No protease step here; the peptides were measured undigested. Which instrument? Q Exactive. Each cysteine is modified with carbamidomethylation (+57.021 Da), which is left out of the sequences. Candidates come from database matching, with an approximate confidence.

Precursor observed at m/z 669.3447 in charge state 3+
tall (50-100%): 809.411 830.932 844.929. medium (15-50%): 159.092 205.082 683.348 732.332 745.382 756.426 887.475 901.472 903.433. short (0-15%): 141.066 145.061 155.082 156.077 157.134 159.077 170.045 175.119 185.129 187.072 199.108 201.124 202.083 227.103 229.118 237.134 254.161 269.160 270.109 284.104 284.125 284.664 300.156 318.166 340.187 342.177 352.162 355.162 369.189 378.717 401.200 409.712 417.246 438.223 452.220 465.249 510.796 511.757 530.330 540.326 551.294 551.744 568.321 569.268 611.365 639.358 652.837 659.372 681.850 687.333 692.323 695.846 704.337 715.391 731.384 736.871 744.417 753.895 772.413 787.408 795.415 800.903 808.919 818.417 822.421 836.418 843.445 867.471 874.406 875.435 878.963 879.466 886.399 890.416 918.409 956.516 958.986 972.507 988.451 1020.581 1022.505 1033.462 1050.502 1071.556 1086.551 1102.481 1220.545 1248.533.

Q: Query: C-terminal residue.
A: Alanine, written A.

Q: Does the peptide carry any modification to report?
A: No, none.

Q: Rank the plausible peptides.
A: PRDISNYGFPRSVQAIDA, probability 99%

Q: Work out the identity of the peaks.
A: y2 (205.082), y3 (318.166), y9 (956.516), b2 (254.161), b3 (369.189), b6 (683.348), b6 2+ (342.177), b8 (903.433), b8 2+ (452.220), b9 (1050.502), b12 2+ (695.846), b13 2+ (745.382), b14 2+ (809.411), b15 2+ (844.929), b16 2+ (901.472), b17 2+ (958.986), y2-H2O (187.072), y3-H2O (300.156), y10-NH3 (1086.551), b2-NH3 (237.134), b3-NH3 (352.162), b4-NH3 (465.249), b5-H2O (551.294), b8-NH3 (886.399), b12-NH3 2+ (687.333), b13-NH3 2+ (736.871), b14-NH3 2+ (800.903), b15-NH3 2+ (836.418), a8 (875.435), a9 (1022.505), AI-CO internal (157.134), AI internal (185.129), IS internal (201.124), SN internal (202.083), DI internal (229.118), PRSVQ internal (568.321), PRSVQA internal (639.358)

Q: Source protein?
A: Neutrophil collagenase (Mmp8, O70138, Mus musculus), residues 362 to 379.

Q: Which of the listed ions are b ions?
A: b2, b3, b6, b8, b9, b12, b13, b14, b15, b16 and b17.